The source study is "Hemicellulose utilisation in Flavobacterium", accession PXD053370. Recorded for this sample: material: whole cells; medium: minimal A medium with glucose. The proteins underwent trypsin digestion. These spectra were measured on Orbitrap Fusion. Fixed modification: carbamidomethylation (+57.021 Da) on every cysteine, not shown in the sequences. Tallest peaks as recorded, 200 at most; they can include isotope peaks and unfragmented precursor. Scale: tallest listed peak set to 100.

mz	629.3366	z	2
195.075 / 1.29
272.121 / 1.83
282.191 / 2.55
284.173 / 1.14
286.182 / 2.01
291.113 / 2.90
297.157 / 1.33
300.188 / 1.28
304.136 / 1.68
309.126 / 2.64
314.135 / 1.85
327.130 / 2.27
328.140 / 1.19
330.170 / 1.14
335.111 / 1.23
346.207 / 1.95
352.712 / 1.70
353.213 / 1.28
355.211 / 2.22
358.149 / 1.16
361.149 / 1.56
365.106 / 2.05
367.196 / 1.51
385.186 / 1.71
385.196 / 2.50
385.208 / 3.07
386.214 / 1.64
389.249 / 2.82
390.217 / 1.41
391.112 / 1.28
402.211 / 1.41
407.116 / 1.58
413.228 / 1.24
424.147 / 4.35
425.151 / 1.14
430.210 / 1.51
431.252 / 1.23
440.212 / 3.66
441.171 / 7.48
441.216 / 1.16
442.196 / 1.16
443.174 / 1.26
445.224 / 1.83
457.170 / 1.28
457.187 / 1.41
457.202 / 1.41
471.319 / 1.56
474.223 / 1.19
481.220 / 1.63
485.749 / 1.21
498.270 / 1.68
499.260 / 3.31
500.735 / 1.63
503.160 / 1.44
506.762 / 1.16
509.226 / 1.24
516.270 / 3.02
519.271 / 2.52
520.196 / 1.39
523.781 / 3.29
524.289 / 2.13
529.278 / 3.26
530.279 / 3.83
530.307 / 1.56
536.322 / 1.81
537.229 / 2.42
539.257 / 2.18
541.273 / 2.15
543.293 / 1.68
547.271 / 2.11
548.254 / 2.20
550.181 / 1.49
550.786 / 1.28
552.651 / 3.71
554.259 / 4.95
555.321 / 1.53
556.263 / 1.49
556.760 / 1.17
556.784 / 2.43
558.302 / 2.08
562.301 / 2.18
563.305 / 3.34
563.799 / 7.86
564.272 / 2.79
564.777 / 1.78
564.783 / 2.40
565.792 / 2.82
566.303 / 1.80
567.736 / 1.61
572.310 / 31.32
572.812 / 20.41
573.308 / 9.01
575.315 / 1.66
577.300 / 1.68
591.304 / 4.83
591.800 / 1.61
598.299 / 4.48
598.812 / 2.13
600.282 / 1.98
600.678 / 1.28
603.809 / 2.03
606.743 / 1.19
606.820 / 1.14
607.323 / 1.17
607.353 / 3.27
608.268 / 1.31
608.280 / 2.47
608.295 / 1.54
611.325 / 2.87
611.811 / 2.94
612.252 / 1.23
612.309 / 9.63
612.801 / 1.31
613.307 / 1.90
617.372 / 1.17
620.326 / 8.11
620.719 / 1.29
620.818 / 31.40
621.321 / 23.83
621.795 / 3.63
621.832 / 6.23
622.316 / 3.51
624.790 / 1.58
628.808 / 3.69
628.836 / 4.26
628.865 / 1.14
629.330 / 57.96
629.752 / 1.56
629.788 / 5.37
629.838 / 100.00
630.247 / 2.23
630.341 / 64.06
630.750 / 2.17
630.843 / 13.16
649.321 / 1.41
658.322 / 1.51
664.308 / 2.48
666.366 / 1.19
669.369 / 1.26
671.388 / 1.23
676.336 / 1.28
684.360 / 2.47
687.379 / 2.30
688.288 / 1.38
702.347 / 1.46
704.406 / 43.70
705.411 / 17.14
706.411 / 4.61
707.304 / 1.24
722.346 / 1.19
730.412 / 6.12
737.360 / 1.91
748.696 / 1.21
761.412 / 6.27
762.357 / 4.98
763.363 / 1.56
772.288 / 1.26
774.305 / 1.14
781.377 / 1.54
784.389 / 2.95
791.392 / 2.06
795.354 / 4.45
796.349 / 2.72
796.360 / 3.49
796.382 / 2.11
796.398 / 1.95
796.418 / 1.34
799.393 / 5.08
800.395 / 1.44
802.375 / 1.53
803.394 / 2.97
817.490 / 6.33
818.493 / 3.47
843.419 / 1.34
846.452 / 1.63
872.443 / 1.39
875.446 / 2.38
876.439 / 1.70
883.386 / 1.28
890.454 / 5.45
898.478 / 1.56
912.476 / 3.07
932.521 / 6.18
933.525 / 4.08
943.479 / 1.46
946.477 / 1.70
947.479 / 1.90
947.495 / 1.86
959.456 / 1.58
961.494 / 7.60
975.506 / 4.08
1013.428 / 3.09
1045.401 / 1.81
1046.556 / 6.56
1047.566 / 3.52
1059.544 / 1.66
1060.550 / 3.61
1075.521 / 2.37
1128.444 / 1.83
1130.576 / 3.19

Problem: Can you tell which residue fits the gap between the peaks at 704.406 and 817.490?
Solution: Observed difference: 113.084. Matching residue: leucine or isoleucine (L/I). Residue mass: 113.084.

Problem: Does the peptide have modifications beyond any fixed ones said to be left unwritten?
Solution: The answer is no.

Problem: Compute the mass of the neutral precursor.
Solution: 1256.659 Da; that is (m/z − 1.00728) times 2.

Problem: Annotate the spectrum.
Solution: 389.249 (y3 +NKK), 536.322 (y4 +F), 607.353 (y5 +A), 704.406 (y6 +P), 352.712 (y6²⁺), 817.490 (y7 +L), 932.521 (y8 +D), 1046.556 (y9 +N), 523.781 (y9²⁺), 572.310 (y10²⁺ +P), 441.171 (b4), 554.259 (b5 +L), 722.346 (b7 +PA), 687.379 (y6-NH3), 563.305 (y10-H2O²⁺), 563.799 (y10-NH3²⁺), 195.075 (b2-NH3), 424.147 (b4-NH3), 537.229 (b5-NH3), 547.271 (b10-H2O²⁺), 620.326 (parent-H2O²⁺), 620.818 (parent-NH3²⁺), 629.330 (parent²⁺), 327.130 (PND internal), 430.210 (PAFN internal), 440.212 (PNDL internal), 558.302 (PAFNK internal), 353.213 (y6²⁺ M+1), 425.151 (b4-NH3 M+1), 441.216 (PNDL internal M+1), 572.812 (y10²⁺ M+1), 621.321 (parent-NH3²⁺ M+1), 705.411 (y6 M+1), 706.411 (y6 M+2), 818.493 (y7 M+1), 933.525 (y8 M+1), 1047.566 (y9 M+1)

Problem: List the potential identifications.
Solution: NPNDLPAFNKK
Posterior probability: 0.90
Other contenders: none close

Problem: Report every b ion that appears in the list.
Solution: b4, b5 and b7.